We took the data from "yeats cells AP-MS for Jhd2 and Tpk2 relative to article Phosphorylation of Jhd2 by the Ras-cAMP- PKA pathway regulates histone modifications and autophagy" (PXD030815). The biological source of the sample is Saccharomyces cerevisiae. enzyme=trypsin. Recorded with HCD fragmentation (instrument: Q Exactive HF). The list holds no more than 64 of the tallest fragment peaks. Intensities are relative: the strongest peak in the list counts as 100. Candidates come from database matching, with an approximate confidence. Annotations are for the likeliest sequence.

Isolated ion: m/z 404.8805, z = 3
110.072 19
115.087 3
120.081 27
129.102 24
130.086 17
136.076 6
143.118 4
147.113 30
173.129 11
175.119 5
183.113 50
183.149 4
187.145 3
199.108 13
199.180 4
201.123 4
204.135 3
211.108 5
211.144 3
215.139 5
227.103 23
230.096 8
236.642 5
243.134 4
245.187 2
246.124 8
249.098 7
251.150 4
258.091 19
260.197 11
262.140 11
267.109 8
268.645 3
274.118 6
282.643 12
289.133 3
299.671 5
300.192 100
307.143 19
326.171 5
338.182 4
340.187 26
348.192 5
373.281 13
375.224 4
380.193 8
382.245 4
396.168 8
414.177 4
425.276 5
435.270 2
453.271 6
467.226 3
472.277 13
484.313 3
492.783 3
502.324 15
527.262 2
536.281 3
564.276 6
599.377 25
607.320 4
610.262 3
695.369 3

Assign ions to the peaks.
147.11 y1
120.08 F immonium
129.10 y1-H2O
110.07 H immonium
130.09 y1-NH3
472.28 y4
262.14 y2
396.17 int(EHF-H2O)
380.19 b3
326.17 int(DPL)
236.64 y4 2+
215.14 a2
243.13 b2
375.22 y3
414.18 int(EHF)
527.26 b4

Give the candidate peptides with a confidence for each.
1. IEHFVDPLDK 0.99

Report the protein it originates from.
Glycine--tRNA ligase 1, mitochondrial (GRS1, P38088), residues 303 to 312.

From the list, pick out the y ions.
y1, y2, y3 and y4.

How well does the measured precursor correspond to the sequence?
The calculated m/z is 404.8802, so the error is +0.8 ppm.